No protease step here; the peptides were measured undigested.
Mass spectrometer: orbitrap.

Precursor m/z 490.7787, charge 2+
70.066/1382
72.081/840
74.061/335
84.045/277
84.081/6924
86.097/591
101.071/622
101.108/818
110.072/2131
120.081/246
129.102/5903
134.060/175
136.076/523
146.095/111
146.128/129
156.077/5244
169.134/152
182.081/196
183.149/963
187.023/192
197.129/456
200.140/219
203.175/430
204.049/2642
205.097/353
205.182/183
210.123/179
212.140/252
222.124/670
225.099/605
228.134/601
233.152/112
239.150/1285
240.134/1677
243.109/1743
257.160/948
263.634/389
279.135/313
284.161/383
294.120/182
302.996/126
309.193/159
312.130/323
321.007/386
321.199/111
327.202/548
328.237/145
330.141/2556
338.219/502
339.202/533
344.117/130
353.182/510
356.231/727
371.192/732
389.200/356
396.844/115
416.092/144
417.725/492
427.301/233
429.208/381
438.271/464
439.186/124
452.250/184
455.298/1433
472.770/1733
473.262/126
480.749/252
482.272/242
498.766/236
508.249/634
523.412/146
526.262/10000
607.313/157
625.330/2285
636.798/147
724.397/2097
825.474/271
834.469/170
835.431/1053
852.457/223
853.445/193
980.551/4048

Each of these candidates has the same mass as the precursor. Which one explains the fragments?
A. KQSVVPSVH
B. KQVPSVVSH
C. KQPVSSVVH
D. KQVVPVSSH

D - KQVVPVSSH. b and y ions with a match: 5 for A, 8 for B, 5 for C and 13 for D.

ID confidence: 0.99
Interpreted peaks: y5 526.26 | immonium K-NH3 84.08 | y1 156.08 | precursor 980.55 | y3 330.14 | y6 625.33 | immonium H 110.07 | y7 724.40 | y2 243.11 | b2-NH3 240.13 | b4 455.30 | immonium P 70.07 | b2-H2O 239.15 | y8-NH3 835.43 | b2 257.16 | immonium V 72.08 | a1 101.11 | internal-PVSS 371.19 | b3 356.23 | y5-H2O 508.25 | immonium Q 101.07 | y2-H2O 225.10 | internal-QV 228.13 | internal-QVV 327.20 | b3-NH3 339.20 | b3-H2O 338.22 | y8-H2O^2+ 417.73 | b4-NH3 438.27 | internal-VP 197.13 | y5^2+ 263.63 | internal-PVS 284.16 | y4 429.21 | y3-H2O 312.13 | immonium Q-NH3 84.05 | b8 825.47 | precursor-NH3^2+ 482.27 | a4 427.30 | y8 852.46 | internal-QV-CO 200.14 | y6-H2O 607.31 | internal-VP-CO 169.13 | a3 328.24